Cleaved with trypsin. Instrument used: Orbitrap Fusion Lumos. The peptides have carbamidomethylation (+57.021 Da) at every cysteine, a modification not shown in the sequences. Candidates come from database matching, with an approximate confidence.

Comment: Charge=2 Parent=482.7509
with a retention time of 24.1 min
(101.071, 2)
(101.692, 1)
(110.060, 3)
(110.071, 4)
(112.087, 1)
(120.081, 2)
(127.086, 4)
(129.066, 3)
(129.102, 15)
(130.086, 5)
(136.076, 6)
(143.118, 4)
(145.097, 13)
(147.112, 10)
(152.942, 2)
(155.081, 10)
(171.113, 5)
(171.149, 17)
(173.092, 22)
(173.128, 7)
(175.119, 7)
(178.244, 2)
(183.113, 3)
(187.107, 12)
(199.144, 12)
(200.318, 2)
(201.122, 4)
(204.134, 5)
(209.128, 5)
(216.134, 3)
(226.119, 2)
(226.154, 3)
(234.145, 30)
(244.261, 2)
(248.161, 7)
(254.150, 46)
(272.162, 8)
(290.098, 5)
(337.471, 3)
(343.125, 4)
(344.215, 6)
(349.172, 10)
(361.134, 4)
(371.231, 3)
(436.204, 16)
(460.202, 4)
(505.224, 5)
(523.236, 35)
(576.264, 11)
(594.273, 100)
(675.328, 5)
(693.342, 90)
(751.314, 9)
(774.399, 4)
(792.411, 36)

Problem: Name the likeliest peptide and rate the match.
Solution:
* ATVVASSDSK: 0.99

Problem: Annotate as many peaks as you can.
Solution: {"y1-H2O+": 129.102, "y1-NH3+": 130.086, "int. VA-CO": 143.118, "a2+": 145.097, "y1+": 147.112, "b2-H2O+": 155.081, "int. VA": 171.113, "int. VV-CO": 171.149, "b2+": 173.092, "int. TV-CO": 173.128, "int. TV-H2O": 183.113, "int. VV": 199.144, "int. TV": 201.122, "y2-H2O+": 216.134, "y2+": 234.145, "b3-H2O+": 254.150, "b3+": 272.162, "int. SSD": 290.098, "y3+": 349.172, "int. ASSD": 361.134, "b4+": 371.231, "y4+": 436.204, "y5-H2O+": 505.224, "y5+": 523.236, "y6-H2O+": 576.264, "y6+": 594.273, "y7-H2O+": 675.328, "y7+": 693.342, "y8-H2O+": 774.399, "y8+": 792.411}

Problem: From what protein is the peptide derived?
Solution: MICOS complex subunit (g.16531, A0A1B6H1I0, Cuerna arida), residues 22 to 31 (not unique: other genes encoding it, 1).

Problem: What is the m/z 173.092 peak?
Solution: The ion at m/z 173.092 is b2+, corresponding to the first 2 residues (AT), charge 1+.

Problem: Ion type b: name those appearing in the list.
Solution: b2, b3 and b4.

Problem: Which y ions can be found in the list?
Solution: y1, y2, y3, y4, y5, y6, y7 and y8.